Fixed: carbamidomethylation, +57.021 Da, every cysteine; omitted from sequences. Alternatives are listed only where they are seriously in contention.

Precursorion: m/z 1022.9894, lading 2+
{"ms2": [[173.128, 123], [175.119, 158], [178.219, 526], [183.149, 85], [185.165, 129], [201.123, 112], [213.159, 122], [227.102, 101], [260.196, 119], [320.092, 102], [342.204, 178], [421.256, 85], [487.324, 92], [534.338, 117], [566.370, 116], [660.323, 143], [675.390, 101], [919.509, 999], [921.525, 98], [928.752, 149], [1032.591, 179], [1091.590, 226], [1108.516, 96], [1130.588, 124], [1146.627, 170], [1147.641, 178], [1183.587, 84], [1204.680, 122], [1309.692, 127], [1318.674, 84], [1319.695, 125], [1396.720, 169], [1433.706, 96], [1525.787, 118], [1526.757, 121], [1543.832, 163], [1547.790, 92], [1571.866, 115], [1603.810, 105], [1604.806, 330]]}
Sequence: SLDGM[Oxidation]ESYNLPFGMNIIK 0.99
Mods: oxidation on M5; Monoisotopic mass: 2043.9645 Da; Backbone bonds with an ion: 10 of 17; Protein match: Solute carrier family 23 member 2 (SLC23A2, Q9UGH3); Position in protein: 594-611; Organism: Homo sapiens; Neutral mass: 2043.964 Da; Order taken from the database: S1-L2, D3-M5, P11-F12, G13-M14, N15-I16, I17-K18
Explained peaks: 260.196 [y2]; 487.324 [y4]; 675.390 [y6]; 919.509 [y8]; 1032.591 [y9]; 1146.627 [y10]; 1309.692 [y11]; 1396.720 [y12]; 1525.787 [y13]; 201.123 [b2]; 173.128 [a2]; 320.092 [int DGM[Oxidation]]

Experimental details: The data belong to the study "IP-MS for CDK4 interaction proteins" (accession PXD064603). The sample originates from Homo sapiens. Conditions of this sample: strain: HEK-293T; material: cells; genotype: Flag-CDK4 overexpression; treatment: anti-Flag immunoprecipitation; time: 48 h after transfection; extract: Flag M2-agarose pull-down, SDS-PAGE. Protein digestion was performed with trypsin. Mass spectrometer: Orbitrap Fusion Lumos. Fragmentation method: HCD.